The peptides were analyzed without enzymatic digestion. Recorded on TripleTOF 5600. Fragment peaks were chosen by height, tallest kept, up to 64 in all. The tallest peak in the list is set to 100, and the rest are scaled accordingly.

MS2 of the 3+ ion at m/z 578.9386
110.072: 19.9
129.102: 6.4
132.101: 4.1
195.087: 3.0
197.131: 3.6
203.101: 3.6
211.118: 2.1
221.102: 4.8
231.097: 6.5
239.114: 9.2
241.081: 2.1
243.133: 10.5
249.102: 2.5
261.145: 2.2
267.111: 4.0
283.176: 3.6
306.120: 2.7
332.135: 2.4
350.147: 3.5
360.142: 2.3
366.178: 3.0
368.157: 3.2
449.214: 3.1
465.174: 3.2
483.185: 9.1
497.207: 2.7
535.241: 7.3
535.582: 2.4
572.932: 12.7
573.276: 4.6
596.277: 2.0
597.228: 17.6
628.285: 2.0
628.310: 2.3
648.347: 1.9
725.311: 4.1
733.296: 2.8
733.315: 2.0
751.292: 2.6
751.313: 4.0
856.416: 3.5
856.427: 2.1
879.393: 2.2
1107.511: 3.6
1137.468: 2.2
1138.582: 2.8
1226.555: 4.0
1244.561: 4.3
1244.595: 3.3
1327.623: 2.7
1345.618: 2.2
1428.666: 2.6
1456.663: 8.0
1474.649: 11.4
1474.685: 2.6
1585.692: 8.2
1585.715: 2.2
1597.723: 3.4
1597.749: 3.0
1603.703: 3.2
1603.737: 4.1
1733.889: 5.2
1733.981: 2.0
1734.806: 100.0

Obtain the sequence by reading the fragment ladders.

From precursor m/z 578.9386 and charge 3+, the neutral mass comes to 1733.794 Da.

y ladder, read from the C-terminal end, beginning with water plus a proton (19.018):
y1 132.101: +113.083 = L/I
y2 261.145: +129.044 = E
y? 628.285: +367.140 = an open gap
y? 1138.582: +510.297 = an open gap
y? 1597.723: +459.141 = an open gap
What is left from the last y ion to MH+: 137.08 = H

b ions read from the N-terminal end; the starting point is a proton (1.007):
b2 239.114: +238.107 = a gap that may be H + T (this step gives no order)
b3 368.157: +129.043 = E
b4 483.185: +115.028 = D
b5 597.228: +114.043 = N
b7 751.292: +154.064 = a gap that may be G + P (this step gives no order)
b8 879.393: +128.101 = K
b10 1107.511: +228.118 = a gap that may be D + L/I, or E + V (this step gives no order)
b11 1244.561: +137.050 = H
b12 1345.618: +101.057 = T
b13 1474.649: +129.031 = E
b14 1603.703: +129.054 = E
The whole peptide (MH+ - H2O) lies 113.09 above the last b ion, matching L/I

Given the precursor mass, the b ion at 239.114 and the y ion at 1597.723 break bonds that are 101.03 apart: T

Reading, N- to C-terminus: HTEDN[gap 154.064]K[gap 228.118]HTEEL (unresolved stretches are given as masses). Each L may be isoleucine.

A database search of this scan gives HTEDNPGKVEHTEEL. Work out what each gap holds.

154.064 = PG (calculated 154.074)
228.118 = VE (calculated 228.111)
Peptide mass: 1733.786 Da (calculated).

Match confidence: 0.99
Peak identities: 110.072 immonium H, 132.101 y1+, 203.101 internal TE-CO, 211.118 a2+, 221.102 b2-H2O+, 231.097 internal TE, 239.114 b2+, 243.133 y2-H2O+, 261.145 y2+, 267.111 internal EH, 283.176 internal PGK, 350.147 b3-H2O+, 360.142 internal TEE, 366.178 internal VEH, 368.157 b3+, 465.174 b4-H2O+, 483.185 b4+, 572.932 p-H2O+++, 597.228 b5+, 628.285 y5+, 648.347 internal PGKVEH, 733.296 b7-H2O+, 751.292 b7+, 856.416 y7+, 879.393 b8+, 1107.511 b10+, 1138.582 y10+, 1226.555 b11-H2O+, 1244.561 b11+, 1327.623 b12-H2O+, 1345.618 b12+, 1456.663 b13-H2O+, 1474.649 b13+, 1585.692 b14-H2O+, 1597.723 y14+, 1603.703 b14+, 1734.806 p+